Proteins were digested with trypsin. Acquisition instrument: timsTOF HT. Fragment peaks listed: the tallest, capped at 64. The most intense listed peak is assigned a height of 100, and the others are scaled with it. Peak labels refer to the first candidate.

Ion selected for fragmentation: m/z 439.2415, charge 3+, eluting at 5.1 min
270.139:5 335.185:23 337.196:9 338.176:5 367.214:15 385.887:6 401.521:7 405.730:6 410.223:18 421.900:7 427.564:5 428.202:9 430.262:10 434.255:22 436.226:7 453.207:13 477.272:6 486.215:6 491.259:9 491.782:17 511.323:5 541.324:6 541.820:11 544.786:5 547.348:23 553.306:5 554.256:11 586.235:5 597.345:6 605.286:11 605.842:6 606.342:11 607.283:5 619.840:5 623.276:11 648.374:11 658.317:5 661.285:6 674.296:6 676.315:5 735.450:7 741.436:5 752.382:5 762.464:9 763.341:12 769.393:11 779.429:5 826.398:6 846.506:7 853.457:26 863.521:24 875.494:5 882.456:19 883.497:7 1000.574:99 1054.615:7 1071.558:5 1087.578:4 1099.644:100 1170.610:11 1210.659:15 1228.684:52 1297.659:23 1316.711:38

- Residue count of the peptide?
  Length: 12 residues.

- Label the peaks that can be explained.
  434.255 = y4; 547.348 = y5 +L; 762.464 = y7 +SK; 863.521 = y8 +T; 1000.574 = y9 +H; 1099.644 = y10 +V; 1228.684 = y11 +E; 453.207 = b4; 554.256 = b5 +T; 769.393 = b7 +SK; 882.456 = b8 +L; 846.506 = y8-NH3; 491.782 = y9-H2O 2+; 541.324 = y10-H2O 2+; 541.820 = y10-NH3 2+; 1210.659 = y11-H2O; 605.842 = y11-H2O 2+; 606.342 = y11-NH3 2+; 623.276 = b6-H2O; 430.262 = internal TSKL

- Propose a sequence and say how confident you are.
  SEVHTSKLVTSK (prob. 0.99)

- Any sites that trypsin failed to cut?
  1, namely after K7.

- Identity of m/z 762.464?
  Identity of m/z 762.464: y7 - the last 7 residues (SKLVTSK), charge 1+.

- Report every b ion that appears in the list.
  b4, b5, b7 and b8.

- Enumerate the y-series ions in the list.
  y4, y5, y7, y8, y9, y10 and y11.